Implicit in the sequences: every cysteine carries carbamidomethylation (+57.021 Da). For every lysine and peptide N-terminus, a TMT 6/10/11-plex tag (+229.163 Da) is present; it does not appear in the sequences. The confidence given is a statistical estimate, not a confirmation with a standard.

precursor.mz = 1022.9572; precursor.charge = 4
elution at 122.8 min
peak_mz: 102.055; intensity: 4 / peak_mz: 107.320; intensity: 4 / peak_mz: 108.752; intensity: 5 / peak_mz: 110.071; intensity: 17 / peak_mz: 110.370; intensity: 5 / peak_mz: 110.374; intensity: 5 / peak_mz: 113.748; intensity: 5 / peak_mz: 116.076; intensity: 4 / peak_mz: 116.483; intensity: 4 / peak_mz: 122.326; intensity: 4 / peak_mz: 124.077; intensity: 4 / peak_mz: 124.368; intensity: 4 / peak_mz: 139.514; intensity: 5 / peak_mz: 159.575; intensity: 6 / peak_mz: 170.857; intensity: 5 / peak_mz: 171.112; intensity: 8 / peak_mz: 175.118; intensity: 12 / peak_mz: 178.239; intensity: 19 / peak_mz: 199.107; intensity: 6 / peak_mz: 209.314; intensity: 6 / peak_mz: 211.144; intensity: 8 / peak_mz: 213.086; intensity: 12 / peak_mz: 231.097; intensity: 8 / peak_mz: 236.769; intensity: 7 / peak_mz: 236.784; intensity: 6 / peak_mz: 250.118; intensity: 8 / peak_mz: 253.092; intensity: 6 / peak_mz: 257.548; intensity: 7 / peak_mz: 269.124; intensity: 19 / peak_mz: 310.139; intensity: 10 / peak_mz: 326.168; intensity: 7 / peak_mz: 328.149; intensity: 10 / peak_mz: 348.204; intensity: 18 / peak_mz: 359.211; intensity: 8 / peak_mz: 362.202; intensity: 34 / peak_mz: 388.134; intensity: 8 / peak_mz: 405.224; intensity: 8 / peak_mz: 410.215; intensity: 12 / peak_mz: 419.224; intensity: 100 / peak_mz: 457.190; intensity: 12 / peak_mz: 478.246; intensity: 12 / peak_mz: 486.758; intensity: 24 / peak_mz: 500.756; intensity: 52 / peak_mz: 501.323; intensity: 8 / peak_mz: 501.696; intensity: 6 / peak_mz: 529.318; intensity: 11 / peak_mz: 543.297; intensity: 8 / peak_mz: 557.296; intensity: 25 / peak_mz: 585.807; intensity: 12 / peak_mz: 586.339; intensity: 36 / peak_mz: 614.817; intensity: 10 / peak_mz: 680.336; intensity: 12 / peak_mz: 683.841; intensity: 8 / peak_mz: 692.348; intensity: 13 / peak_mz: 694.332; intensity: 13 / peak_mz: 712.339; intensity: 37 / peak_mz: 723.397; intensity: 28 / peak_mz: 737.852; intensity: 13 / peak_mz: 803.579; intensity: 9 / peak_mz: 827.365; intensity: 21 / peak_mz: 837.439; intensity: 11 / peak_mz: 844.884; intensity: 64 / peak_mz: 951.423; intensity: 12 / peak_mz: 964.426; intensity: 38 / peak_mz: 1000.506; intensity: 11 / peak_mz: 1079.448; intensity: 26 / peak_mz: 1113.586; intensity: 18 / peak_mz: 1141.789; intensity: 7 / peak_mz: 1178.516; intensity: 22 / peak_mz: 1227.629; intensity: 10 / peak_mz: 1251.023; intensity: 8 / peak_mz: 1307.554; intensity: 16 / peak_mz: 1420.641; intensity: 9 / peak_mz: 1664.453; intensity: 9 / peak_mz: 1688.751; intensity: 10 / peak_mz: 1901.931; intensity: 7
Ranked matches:
#1 EGLGHNYLGGCSPTEEEEPDPGNLEVDHDFFQDR | high, 99%
Calculated monoisotopic mass: 4087.7969 Da
Intensity explained: 73%
Bonds covered: 20 of 33
Source protein: FAD-dependent oxidoreductase domain-containing protein 1 (FOXRED1, A0ABI7YWZ9)
Residues: 394-427
Ion assignments: 419.224: b6++; 844.884: y14++; 500.756: b7++; 964.426: y7+; 712.339: y5+; 586.339: b4+; 362.202: b5++; 723.397: b5+; 1079.448: y8+; 557.296: b8++; 1178.516: y9+; 827.365: y6+; 269.124: int PGN; 1113.586: b8+; 110.071: immonium H; 1307.554: y10+; 694.332: b11++; 737.852: b12++; 410.215: b6-H2O++; 585.807: b9++; 457.190: int PTEE; 213.086: int PD; 175.118: y1+; 529.318: b3+; 1000.506: b7+; 837.439: b6+; 310.139: int PDP; 328.149: int PTE; 1227.629: b10+; 1688.751: y14+; 1420.641: y11+; 359.211: b1+; 501.323: a3+; 388.134: int EEE; 171.112: int GL; 1251.023: y21-NH3++; 231.097: int TE; 199.107: int PT; 253.092: int DH; 102.055: immonium E

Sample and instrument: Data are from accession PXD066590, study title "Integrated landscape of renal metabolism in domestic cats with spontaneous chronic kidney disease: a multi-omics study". The sample was taken from Felis catus. The sample: material: kidney cortex. Enzymatic digestion was performed using trypsin. MS instrument: Orbitrap Fusion Lumos.